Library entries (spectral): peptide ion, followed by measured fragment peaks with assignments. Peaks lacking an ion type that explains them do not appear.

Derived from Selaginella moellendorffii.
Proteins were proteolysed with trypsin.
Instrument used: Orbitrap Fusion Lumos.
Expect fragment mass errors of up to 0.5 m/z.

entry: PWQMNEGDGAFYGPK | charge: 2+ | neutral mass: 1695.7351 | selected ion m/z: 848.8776
(412.3,21) b3
(657.5,35) b5
(739.7,39) y7
(786.7,26) b6
(800.7,21) y14++
(826.6,19) b7-NH3
(840.3,100) parent-H2O++
(911.6,69) y9
(912.7,27) y9 13C
(958.7,26) b8
(1040.8,28) y10
(1154.8,73) y11
(1155.7,26) y11 13C
(1285.8,62) y12
(1396.9,27) b12
(1413.9,54) y13
(1414.9,23) y13 13C
END
Confidence: 99%